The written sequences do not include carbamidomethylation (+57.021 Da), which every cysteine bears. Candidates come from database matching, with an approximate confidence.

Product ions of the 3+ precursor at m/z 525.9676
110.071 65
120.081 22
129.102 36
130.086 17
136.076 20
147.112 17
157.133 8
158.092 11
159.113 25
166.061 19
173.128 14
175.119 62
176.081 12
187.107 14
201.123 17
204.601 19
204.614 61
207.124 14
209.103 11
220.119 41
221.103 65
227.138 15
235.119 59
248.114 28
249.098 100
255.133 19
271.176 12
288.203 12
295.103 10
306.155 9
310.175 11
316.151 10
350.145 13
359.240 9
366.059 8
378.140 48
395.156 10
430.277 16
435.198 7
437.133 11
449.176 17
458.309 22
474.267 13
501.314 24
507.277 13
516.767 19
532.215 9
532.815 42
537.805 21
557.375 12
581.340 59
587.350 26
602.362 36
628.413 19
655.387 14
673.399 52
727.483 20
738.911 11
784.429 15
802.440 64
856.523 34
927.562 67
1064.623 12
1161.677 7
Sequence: VSLDPHAQ(deam)VAVGILR
Chance of being right: 0.99
Mods: deamidation on Q8; Formula: C70H118N20O21; Precursor mass error: +1.9 ppm; Explained intensity: 34%; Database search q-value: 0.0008; From protein: Glycogen debranching enzyme (Agl, F8VPN4); Location: 850-864; Neutral mass: 1574.881 Da
Annotated peaks:
110.07	immonium H
158.09	y(1)-17
159.11	a(2)
175.12	y(1)
187.11	b(2)
271.18	y(2)-17
288.20	y(2)
306.16	int. PHA
316.15	int. SLD
350.15	int. DPH
435.20	int. PHAQ(deam)
458.31	y(4)
532.82	y(10)^2+
557.38	y(5)
581.34	y(11)^2+
628.41	y(6)
727.48	y(7)
738.91	y(14)^2+
856.52	y(8)
927.56	y(9)
1064.62	y(10)
1161.68	y(11)

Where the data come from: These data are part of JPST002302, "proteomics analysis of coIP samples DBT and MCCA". The sample analysed here came from Mus musculus. Conditions of this sample: treatment: IgG control pull-down. Enzyme used for proteolysis: trypsin. Instrument: Q Exactive, HCD.